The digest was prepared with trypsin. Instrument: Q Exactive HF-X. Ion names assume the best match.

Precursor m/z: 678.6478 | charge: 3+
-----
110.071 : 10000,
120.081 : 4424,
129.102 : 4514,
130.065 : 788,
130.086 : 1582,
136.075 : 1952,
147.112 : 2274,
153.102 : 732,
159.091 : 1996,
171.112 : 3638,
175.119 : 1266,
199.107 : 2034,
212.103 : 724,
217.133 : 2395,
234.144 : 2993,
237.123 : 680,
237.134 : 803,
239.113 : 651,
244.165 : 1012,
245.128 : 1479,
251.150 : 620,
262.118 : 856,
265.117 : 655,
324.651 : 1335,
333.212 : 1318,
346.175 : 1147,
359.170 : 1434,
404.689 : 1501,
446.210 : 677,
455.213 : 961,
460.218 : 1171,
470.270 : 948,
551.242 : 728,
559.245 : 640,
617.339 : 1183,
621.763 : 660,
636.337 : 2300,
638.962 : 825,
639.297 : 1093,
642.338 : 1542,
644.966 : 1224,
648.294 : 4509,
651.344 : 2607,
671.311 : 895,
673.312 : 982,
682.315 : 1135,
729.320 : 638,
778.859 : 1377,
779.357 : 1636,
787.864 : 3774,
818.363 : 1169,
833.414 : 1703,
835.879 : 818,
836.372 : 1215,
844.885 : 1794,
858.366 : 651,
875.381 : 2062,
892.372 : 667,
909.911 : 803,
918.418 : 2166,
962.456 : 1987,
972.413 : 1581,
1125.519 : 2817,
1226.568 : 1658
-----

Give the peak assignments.
y_1 (147.11) | y_2 (234.14) | y_3 (333.21) | y_4 (470.27) | y_5 (617.34) | y_7 (833.41) | y_8 (962.46) | y_9 (1125.52) | y_10 (1226.57) | y_11++ (682.32) | y_13++ (787.86) | y_14++ (844.89) | y_15++ (918.42) | y_16+++ (644.97) | b_2 (199.11) | b_3 (346.18) | b_4 (460.22) | b_6 (671.31) | b_7++ (404.69) | b_8++ (455.21) | y_1-H2O (129.10) | y_1-NH3 (130.09) | y_11-H2O++ (673.31) | y_13-H2O++ (778.86) | y_13-NH3++ (779.36) | y_14-H2O++ (835.88) | y_14-NH3++ (836.37) | y_15-NH3++ (909.91) | b_8-H2O++ (446.21) | a_2 (171.11) | internal-NP (212.10) | internal-PF-CO (217.13) | internal-TY-CO (237.12) | internal-HV (237.13) | internal-HT (239.11) | internal-PF (245.13) | internal-FN (262.12) | internal-TY (265.12) | internal-PFN (359.17) | H immonium (110.07) | F immonium (120.08) | Y immonium (136.08)

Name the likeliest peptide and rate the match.
1. TPFNPNHTYESEFHVSK [almost certain]